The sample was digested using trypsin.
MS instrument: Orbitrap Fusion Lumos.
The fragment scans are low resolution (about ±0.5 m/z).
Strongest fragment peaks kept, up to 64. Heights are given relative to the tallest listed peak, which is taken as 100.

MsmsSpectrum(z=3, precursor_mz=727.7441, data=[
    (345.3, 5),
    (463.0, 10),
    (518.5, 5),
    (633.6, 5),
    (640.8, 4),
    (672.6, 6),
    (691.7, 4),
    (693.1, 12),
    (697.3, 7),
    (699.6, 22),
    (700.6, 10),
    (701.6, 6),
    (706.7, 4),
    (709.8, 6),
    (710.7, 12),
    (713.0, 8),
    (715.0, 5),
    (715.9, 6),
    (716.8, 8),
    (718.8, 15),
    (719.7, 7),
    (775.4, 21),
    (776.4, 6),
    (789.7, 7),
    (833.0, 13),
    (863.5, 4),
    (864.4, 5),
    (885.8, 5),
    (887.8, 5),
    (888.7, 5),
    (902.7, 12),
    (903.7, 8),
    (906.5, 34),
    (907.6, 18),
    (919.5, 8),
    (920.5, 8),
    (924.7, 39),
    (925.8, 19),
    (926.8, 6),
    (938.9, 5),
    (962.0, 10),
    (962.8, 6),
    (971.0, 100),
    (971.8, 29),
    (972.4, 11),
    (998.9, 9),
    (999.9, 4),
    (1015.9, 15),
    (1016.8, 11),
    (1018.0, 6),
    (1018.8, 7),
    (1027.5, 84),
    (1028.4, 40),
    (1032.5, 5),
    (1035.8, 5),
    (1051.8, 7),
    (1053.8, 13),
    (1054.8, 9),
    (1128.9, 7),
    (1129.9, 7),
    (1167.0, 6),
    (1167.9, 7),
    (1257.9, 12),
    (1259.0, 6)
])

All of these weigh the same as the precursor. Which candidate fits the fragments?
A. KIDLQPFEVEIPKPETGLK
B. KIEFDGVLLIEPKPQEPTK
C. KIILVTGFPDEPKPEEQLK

The answer is KIEFDGVLLIEPKPQEPTK, option B. Matched b and y ions stand at 5 for A, 20 for B and 6 for C.

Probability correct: 0.99
Matched peaks:
* 463.0 = y8^2
* 518.5 = b4
* 633.6 = b5
* 640.8 = y11^2
* 697.3 = y12^2
* 699.6 = y6
* 700.6 = y6 iso1
* 775.4 = y14^2
* 789.7 = b7
* 902.7 = b8
* 903.7 = b8 iso1
* 919.5 = b16^2
* 924.7 = y8
* 925.8 = y8 iso1
* 971.0 = y17^2
* 1015.9 = b9
* 1016.8 = b9 iso1
* 1027.5 = y18^2
* 1053.8 = y9
* 1054.8 = y9 iso1
* 1128.9 = b10
* 1167.0 = y10
* 1257.9 = b11
* 1259.0 = b11 iso1